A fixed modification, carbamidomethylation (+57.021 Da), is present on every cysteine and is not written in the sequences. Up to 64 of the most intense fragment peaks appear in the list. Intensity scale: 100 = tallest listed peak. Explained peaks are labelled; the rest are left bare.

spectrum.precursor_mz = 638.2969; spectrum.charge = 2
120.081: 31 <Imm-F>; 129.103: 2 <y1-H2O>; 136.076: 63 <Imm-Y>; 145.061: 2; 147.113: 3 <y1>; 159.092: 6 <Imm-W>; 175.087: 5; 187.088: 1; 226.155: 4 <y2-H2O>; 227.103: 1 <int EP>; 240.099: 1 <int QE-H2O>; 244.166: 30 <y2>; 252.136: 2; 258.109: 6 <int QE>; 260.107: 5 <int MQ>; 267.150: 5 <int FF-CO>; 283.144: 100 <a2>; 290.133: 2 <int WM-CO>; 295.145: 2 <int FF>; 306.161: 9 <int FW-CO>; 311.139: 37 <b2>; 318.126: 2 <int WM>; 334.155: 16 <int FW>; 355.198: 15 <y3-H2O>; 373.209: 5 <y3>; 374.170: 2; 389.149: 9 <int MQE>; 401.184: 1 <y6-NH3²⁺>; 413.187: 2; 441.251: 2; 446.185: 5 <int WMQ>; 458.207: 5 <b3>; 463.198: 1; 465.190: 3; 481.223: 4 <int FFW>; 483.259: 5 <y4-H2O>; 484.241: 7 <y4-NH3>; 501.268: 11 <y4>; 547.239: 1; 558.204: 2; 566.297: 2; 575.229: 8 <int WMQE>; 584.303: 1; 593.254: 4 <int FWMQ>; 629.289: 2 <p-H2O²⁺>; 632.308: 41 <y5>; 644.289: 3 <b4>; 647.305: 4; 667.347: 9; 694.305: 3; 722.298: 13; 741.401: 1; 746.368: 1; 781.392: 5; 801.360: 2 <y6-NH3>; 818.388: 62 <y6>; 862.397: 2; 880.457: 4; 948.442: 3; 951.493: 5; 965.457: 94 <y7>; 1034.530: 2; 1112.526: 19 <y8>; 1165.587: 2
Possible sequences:
  YFFWMQEPK (99%)
Error: -0.1 ppm | Matched intensity: 89% | Bond coverage: 8 of 8 | Observed mass: 1274.579 Da | Order not fixed by the main ion series: none

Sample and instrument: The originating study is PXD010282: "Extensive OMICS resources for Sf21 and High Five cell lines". The study's record names Spodoptera frugiperda and Trichoplusia ni. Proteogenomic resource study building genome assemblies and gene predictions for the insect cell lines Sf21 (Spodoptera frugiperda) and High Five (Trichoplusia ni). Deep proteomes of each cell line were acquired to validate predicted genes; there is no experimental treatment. Recorded for this sample: strain: High Five; material: cells; extract: tryptic peptides, high pH reversed-phase prefractionated; method: MaxQuant Andromeda peak list, HCD FTMS. Digestion protease: trypsin. Fragment peaks have been charge-reduced to 1+ wherever their charge could be determined.